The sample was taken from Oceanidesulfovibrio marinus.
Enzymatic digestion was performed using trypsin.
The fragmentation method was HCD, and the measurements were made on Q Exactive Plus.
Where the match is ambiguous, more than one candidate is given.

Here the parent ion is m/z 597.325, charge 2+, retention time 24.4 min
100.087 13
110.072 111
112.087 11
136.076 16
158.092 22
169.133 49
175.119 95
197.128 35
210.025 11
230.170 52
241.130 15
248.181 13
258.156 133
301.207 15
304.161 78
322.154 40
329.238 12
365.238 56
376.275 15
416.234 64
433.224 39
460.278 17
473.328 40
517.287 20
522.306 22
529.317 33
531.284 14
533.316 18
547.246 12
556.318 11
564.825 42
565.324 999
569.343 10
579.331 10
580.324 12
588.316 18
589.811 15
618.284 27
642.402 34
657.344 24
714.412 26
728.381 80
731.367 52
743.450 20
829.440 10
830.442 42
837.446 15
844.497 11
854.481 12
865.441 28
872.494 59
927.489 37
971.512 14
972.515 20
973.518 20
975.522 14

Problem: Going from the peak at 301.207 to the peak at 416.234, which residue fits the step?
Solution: A residue mass of 115.027, that of aspartate (D), matches the observed gap of 115.027.

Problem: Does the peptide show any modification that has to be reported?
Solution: Yes, report a TMT 6/10/11-plex tag on the N-terminus and oxidation on M7.

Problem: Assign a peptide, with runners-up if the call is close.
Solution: (tmt)-ADLITEM(ox)R, high

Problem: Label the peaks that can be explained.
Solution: 175.119: y1 | 322.154: y2 | 301.207: b1 | 416.234: b2 | 529.317: b3 | 642.402: b4 | 743.450: b5 | 872.494: b6 | 158.092: y1-NH3 | 258.156: y2-CH4SO | 714.412: y6-CH4SO | 829.440: y7-CH4SO | 854.481: b6-H2O | 844.497: a6 | 565.324: prec-CH4SO 2+ | 588.316: prec-H2O 2+ | 112.087: imm R-NH3 | 230.170: intact tag
Probable second peptide in the scan: (tmt)-YYTAHPVLAAGDER [z=3] - 304.161: y2 | 547.246: y5 | 618.284: y6 | 657.344: b3 | 728.381: b4 | 731.367: y7 | 830.442: y8 | 865.441: b5 | 927.489: y9